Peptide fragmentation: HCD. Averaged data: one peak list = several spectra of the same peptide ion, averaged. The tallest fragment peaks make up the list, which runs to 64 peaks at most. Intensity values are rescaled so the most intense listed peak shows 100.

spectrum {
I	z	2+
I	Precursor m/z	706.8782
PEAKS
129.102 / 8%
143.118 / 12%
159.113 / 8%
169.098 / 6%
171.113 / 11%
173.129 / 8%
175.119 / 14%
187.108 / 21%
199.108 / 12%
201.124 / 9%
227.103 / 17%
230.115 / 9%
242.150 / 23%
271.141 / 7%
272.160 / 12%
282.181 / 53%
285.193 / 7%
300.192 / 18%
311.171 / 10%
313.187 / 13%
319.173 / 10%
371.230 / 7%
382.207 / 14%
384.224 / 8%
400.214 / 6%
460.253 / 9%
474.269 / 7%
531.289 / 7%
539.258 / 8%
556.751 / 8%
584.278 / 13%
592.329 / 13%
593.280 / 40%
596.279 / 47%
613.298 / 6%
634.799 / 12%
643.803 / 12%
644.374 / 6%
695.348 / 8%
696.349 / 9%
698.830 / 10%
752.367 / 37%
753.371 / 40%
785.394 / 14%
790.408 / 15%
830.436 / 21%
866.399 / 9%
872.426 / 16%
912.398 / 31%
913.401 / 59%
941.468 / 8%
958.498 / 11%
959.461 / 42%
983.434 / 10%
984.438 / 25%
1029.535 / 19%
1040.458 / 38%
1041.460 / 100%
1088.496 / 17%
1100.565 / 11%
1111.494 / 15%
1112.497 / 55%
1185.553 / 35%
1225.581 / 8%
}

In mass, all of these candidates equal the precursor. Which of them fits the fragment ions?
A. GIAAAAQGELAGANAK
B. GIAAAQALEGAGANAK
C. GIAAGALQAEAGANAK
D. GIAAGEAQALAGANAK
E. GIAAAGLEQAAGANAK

Candidate A.

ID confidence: 99%
Interpreted peaks:
y1-H2O: 129.102
a2: 143.118
b2: 171.113
y2-NH3: 201.124
b3: 242.150
a4: 285.193
b4: 313.187
b5: 384.224
y5: 460.253
y6: 531.289
y7: 644.374
y9: 830.436
y10-NH3: 941.468
y10: 958.498
y11: 1029.535
y12: 1100.565